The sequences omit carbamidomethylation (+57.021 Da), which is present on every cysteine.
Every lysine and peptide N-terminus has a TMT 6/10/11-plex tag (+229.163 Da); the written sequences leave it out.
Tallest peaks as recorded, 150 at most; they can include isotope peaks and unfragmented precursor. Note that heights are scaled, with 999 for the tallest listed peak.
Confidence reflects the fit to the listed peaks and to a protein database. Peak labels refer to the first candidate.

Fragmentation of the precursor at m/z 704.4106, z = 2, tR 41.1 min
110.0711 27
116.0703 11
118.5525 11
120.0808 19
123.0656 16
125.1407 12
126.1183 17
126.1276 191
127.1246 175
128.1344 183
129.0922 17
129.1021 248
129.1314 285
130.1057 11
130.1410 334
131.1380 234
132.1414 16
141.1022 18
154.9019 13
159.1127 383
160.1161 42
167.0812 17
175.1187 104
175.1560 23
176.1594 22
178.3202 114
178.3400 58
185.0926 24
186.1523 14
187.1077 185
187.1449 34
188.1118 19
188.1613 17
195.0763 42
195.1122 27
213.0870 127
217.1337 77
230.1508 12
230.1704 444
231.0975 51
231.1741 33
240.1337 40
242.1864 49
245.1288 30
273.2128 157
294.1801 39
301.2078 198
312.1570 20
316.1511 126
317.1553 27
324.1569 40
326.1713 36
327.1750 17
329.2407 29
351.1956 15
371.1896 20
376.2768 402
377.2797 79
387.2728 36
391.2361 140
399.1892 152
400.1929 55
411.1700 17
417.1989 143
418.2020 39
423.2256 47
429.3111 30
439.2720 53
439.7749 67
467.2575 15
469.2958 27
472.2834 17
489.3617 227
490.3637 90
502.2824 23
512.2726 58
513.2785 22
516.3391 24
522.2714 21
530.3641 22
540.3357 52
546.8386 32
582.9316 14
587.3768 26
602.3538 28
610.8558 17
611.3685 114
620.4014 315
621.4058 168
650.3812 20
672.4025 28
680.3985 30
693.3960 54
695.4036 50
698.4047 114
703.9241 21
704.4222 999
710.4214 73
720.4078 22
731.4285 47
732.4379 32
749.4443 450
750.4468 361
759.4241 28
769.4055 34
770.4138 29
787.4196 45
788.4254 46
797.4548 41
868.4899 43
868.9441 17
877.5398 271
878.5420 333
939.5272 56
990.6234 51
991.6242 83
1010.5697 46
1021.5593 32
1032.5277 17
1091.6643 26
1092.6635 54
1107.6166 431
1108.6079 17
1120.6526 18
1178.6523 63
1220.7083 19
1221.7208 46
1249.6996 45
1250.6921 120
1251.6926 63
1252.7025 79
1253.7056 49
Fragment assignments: 175.1187 y1 +R, 387.2728 y3 +VI, 710.4214 y6 +PPE, 797.4548 y7 +S, 868.4899 y8 +A, 939.5272 y9 +A, 1010.5697 y10 +A, 1107.6166 y11 +P, 301.2078 b1 +A, 469.2958 b3 +PA, 540.3357 b4 +A, 611.3685 b5 +A, 698.4047 b6 +S, 1021.5593 b9 +PPE, 693.3960 y6-NH3, 680.3985 b6-H2O, 273.2128 a1, 695.4036 prec-H2O++, 240.1337 internal PAA, 324.1569 internal PPE, 326.1713 internal PEV, 423.2256 internal PPEV, 230.1704 tag ion, 126.1183 tag reporter, 126.1276 tag reporter, 127.1246 tag reporter, 128.1344 tag reporter, 129.1314 tag reporter, 130.1410 tag reporter, 131.1380 tag reporter, 132.1414 tag reporter M+1, 231.1741 tag ion M+1, 327.1750 internal PEV M+1
Assignment: APAAASPPEVIR, probability 99%
Mods: only the fixed ones
Chemical formula: C60[13C]4H107N16[15N]O18
Taxon: Homo sapiens
Residues the ladder does not order: P7-E9, V10-I11

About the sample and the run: The material is from Homo sapiens. Experimental condition: material: cultured cells. Cleavage enzyme: trypsin. The measurements used Orbitrap Fusion Lumos as the mass spectrometer and HCD for fragmentation.